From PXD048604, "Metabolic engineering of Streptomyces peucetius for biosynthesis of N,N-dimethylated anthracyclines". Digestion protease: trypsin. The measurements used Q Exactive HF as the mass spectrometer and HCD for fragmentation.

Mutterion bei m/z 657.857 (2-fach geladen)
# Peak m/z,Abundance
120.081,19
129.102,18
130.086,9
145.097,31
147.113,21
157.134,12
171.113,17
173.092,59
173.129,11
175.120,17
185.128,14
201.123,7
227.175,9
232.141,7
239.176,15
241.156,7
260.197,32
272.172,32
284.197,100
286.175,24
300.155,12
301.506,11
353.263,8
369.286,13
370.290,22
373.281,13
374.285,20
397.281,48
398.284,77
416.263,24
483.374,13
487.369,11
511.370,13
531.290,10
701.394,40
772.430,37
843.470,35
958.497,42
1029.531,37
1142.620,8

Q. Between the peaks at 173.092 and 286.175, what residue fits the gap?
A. The difference is 113.083, which corresponds to leucine or isoleucine (L/I), residue mass 113.084.

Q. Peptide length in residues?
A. It contains 14 residues.

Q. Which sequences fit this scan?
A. TALADAAGLDLAGR
Reliability: almost certain

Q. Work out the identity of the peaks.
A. 145.097 -> a2, 173.092 -> b2, 175.120 -> y1, 232.141 -> y2, 286.175 -> b3, 300.155 -> int. LAD, 416.263 -> y4, 531.290 -> y5, 701.394 -> y7, 772.430 -> y8, 843.470 -> y9, 958.497 -> y10, 1029.531 -> y11, 1142.620 -> y12

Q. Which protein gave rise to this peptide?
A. FAD-dependent oxidoreductase (OGH68_11210, A0ABY6I7N7), residues 252 to 265.

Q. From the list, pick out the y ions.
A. y1, y2, y4, y5, y7, y8, y9, y10, y11 and y12.